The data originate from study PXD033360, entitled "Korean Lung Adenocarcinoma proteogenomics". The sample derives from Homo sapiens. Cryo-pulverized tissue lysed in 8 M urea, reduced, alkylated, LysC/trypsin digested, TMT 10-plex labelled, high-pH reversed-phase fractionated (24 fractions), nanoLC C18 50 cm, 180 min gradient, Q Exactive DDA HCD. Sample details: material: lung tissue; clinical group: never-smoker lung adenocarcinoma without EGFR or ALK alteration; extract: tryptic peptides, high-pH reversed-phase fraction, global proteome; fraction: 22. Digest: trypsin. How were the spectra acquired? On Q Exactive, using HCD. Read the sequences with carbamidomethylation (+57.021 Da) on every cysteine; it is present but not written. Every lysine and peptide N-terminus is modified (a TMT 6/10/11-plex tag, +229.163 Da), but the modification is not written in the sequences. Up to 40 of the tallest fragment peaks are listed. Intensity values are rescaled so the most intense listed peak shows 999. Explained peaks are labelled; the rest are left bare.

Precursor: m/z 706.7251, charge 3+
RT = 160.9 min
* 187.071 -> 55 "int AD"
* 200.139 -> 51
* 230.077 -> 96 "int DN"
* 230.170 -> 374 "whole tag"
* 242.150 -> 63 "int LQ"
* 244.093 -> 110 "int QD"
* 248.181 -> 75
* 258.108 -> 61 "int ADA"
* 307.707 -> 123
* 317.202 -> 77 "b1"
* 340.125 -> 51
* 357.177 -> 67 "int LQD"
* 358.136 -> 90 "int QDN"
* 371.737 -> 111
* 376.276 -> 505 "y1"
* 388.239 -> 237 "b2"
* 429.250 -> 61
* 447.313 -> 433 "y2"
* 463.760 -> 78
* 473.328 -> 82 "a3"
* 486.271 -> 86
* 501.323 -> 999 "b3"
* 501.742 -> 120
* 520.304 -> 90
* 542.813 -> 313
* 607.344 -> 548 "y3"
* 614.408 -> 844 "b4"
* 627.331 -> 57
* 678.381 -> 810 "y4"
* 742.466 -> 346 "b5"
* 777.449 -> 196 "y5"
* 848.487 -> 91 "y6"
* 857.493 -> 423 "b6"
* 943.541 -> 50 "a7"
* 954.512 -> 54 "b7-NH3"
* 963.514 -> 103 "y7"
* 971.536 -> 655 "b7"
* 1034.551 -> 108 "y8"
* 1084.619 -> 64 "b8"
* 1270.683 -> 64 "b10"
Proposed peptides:
#1 SALLQDNIADAVACAK (confidence 0.99)
PTMs: only the fixed ones; Precursor mass error: -1.0 ppm; Share of listed intensity explained: 86%; Bonds covered: 15 of 15; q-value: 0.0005; Species: Homo sapiens; Termini: one end was not made by the enzyme; Order taken from the database: none